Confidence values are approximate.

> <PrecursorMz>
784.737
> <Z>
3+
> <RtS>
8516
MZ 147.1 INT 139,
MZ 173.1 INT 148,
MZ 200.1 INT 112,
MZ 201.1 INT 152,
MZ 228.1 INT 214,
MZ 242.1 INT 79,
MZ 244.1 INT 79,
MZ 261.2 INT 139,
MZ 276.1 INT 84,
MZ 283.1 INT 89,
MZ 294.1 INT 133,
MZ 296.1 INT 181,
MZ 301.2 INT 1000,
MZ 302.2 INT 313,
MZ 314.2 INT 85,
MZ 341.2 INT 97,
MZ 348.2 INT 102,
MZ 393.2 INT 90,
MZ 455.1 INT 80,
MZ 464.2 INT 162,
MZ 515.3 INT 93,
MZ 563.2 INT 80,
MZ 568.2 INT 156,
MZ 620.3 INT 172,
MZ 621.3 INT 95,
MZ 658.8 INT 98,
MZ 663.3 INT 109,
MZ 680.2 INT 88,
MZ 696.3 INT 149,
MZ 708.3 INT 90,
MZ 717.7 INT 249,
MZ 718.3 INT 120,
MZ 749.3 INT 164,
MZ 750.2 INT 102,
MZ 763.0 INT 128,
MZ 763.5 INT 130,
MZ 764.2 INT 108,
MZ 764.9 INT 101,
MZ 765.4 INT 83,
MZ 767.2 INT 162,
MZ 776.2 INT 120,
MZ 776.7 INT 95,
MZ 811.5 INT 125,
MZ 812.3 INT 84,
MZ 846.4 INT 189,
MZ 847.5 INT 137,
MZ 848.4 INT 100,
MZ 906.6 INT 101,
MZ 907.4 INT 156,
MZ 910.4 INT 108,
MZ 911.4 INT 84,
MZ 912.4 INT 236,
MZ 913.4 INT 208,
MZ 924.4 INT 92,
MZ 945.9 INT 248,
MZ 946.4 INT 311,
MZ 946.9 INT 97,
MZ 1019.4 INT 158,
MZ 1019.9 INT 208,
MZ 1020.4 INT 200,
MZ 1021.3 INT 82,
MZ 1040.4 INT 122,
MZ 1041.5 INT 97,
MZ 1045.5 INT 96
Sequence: VQLNIQDLLQM[+15.9949]QYEGVAVM[+15.9949]K (0.99)
Modifications: oxidation on M11 and oxidation on M19; Calculated monoisotopic mass: 2351.1865 Da; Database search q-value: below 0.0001; Taxon: Mus musculus; Measured neutral mass: 2351.189 Da
Matched peaks:
* 147.1 = y1
* 200.1 = a2
* 228.1 = b2
* 294.1 = y2
* 341.2 = b3
* 393.2 = y3
* 455.1 = b4
* 464.2 = y4
* 563.2 = y5
* 568.2 = b5
* 620.3 = y6
* 696.3 = b6
* 749.3 = y7
* 750.2 = y7 isotope
* 811.5 = b7
* 812.3 = b7 isotope
* 907.4 = b8-17
* 912.4 = y8
* 924.4 = b8
* 1040.4 = y9
* 1041.5 = y9 isotope

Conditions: The material is from Mus musculus. Cleavage enzyme: trypsin. The mass spectrometer used was Orbitrap Fusion Lumos, with HCD as the fragmentation method. Fragment m/z values are accurate only to about 0.5.